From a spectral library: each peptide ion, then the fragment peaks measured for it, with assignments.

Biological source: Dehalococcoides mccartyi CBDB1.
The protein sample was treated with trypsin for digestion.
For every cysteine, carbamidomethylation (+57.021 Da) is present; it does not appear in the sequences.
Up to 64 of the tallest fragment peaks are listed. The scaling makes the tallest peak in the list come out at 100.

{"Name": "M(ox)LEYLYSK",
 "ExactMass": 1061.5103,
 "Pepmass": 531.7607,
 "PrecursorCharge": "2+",
 "masses": [129.10, 130.09, 136.08, 141.10, 147.11, 161.57, 169.13, 175.12, 185.17, 197.13, 210.03, 213.16, 215.14, 221.64, 233.13, 234.15, 249.16, 252.54, 252.99, 261.13, 278.11, 283.12, 319.49, 326.17, 358.21, 363.65, 390.17, 397.21, 406.20, 416.18, 427.56, 427.89, 428.22, 442.28, 448.11, 453.40, 454.74, 463.24, 488.32, 490.76, 499.30, 499.76, 510.29, 514.30, 523.25, 535.26, 553.24, 574.34, 625.82, 641.33, 653.94, 673.36, 757.42, 773.46, 784.39, 789.39, 802.40, 819.41, 852.42, 897.74, 915.49, 925.47, 954.99, 1042.69],
 "heights": [14, 5, 13, 4, 12, 5, 21, 15, 12, 9, 10, 6, 4, 8, 71, 21, 6, 4, 4, 23, 7, 4, 4, 8, 5, 10, 20, 33, 6, 12, 22, 24, 16, 23, 4, 4, 5, 13, 28, 9, 12, 100, 26, 21, 12, 6, 5, 4, 4, 7, 4, 51, 4, 8, 11, 6, 92, 4, 5, 4, 24, 42, 4, 4],
 "annotation": ["y1-H2O", "y1-NH3", "imm. Y", "", "y1", "", "", "", "", "b2-CH4SO", "", "", "", "", "a2", "y2", "", "", "", "b2", "", "", "", "b3-CH4SO", "", "", "b3", "y3", "LEY internal", "", "", "", "", "", "", "", "", "", "", "", "", "prec-CH4SO++", "y4", "", "prec-NH3++", "", "", "", "", "", "", "y5", "", "", "y6-H2O", "", "y6", "", "b7-CH4SO", "", "y7", "", "", ""]}
Confidence: confident

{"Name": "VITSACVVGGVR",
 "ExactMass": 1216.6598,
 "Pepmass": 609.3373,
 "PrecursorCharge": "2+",
 "masses": [175.12, 178.05, 185.17, 198.09, 204.08, 210.03, 213.16, 216.10, 221.08, 242.11, 270.18, 305.12, 314.21, 322.15, 332.14, 333.12, 355.07, 373.70, 388.23, 433.70, 434.19, 442.70, 447.16, 456.72, 469.19, 487.30, 492.22, 503.26, 530.20, 548.21, 556.22, 556.30, 558.22, 568.25, 586.37, 599.75, 600.25, 600.33, 605.31, 616.28, 620.30, 642.36, 643.28, 669.31, 687.35, 706.35, 714.34, 731.38, 746.40, 756.40, 770.35, 803.37, 817.44, 820.40, 866.39, 867.38, 884.40, 904.47, 987.48, 1004.50, 1005.52, 1115.47, 1118.59, 1126.43],
 "heights": [8, 3, 62, 4, 4, 5, 28, 5, 5, 5, 3, 89, 5, 4, 3, 35, 14, 3, 16, 11, 7, 3, 10, 4, 7, 14, 33, 8, 22, 17, 73, 3, 6, 4, 10, 4, 4, 11, 12, 3, 7, 3, 5, 32, 4, 11, 5, 3, 31, 4, 20, 4, 24, 22, 8, 9, 50, 28, 7, 13, 100, 3, 3, 3],
 "annotation": ["y1", "", "a2", "", "", "", "b2", "", "", "", "", "", "b3", "", "", "", "", "y7++", "y4", "", "", "", "", "", "", "y5", "", "y10++", "", "", "", "", "", "", "y6", "", "", "prec-H2O++", "", "", "", "", "", "", "", "", "", "b7", "y7", "", "", "", "y8", "", "", "", "", "y9", "", "", "y10", "", "", ""]}
Confidence: confident

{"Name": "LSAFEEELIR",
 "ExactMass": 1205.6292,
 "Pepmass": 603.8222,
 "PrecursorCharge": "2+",
 "masses": [145.05, 150.21, 158.25, 160.45, 173.13, 175.12, 177.11, 178.05, 183.11, 191.12, 198.19, 201.12, 209.13, 210.03, 213.51, 219.11, 226.46, 229.56, 254.15, 259.14, 263.69, 272.16, 272.78, 288.20, 298.15, 317.52, 329.15, 341.16, 347.28, 360.88, 367.14, 367.17, 387.36, 391.23, 435.67, 452.45, 468.25, 474.85, 501.34, 512.02, 530.33, 586.40, 587.33, 594.75, 594.82, 659.37, 663.75, 711.35, 715.15, 733.35, 763.81, 780.42, 788.42, 856.49, 935.49, 961.49, 966.34, 1006.52, 1075.54, 1090.29, 1093.55, 1094.11, 1197.10, 1216.70],
 "heights": [10, 4, 4, 5, 28, 18, 7, 12, 23, 22, 4, 31, 8, 45, 4, 10, 7, 7, 47, 9, 8, 9, 7, 10, 7, 9, 7, 12, 6, 8, 7, 7, 7, 8, 7, 7, 21, 7, 7, 9, 22, 32, 19, 13, 7, 51, 7, 7, 8, 7, 8, 7, 100, 8, 98, 9, 8, 97, 11, 7, 69, 8, 7, 7],
 "annotation": ["", "", "", "", "a2", "y1", "", "", "b2-H2O", "AF-CO internal", "", "b2", "", "", "", "AF internal", "", "", "b3-H2O", "", "", "b3", "", "y2", "", "", "", "", "", "", "", "", "", "", "", "", "y7++", "", "", "", "y4", "", "", "", "prec-H2O++", "y5", "", "", "", "", "", "", "y6", "", "y7", "", "", "y8", "y9-H2O", "", "y9", "", "", ""]}
Confidence: confident

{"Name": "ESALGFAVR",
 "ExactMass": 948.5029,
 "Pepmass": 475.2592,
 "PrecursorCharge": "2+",
 "masses": [129.10, 157.13, 171.08, 175.12, 181.06, 185.13, 185.16, 189.09, 199.07, 209.13, 210.03, 215.14, 217.08, 220.13, 224.10, 235.14, 243.13, 257.16, 259.09, 261.16, 270.11, 271.18, 274.19, 288.12, 288.20, 304.13, 305.19, 328.20, 331.70, 345.22, 355.20, 373.14, 373.21, 383.19, 390.24, 401.66, 402.15, 410.66, 411.16, 422.20, 426.17, 435.27, 440.21, 453.20, 457.25, 466.20, 469.54, 472.82, 492.29, 506.31, 549.31, 558.25, 581.33, 601.29, 629.29, 635.35, 662.40, 694.41, 728.36, 733.44, 746.38, 764.39, 820.47, 941.34],
 "heights": [1, 26, 4, 11, 2, 9, 2, 4, 7, 2, 2, 1, 3, 2, 6, 1, 1, 1, 1, 4, 9, 1, 4, 6, 3, 1, 3, 2, 3, 15, 7, 1, 1, 4, 7, 1, 1, 2, 3, 1, 2, 4, 6, 1, 2, 5, 2, 1, 15, 8, 100, 2, 7, 1, 6, 17, 24, 7, 4, 17, 3, 35, 4, 1],
 "annotation": ["", "", "", "y1", "", "", "", "a2", "b2-H2O", "", "", "", "b2", "", "", "", "", "y2-NH3", "", "", "b3-H2O", "", "y2", "b3", "", "", "", "y3-NH3", "y6++", "y3", "", "", "", "b4-H2O", "", "", "", "", "", "", "", "", "b5-H2O", "", "", "", "", "", "y4", "", "y5", "", "", "", "", "", "y6", "", "", "y7", "", "", "y8", ""]}
Confidence: confident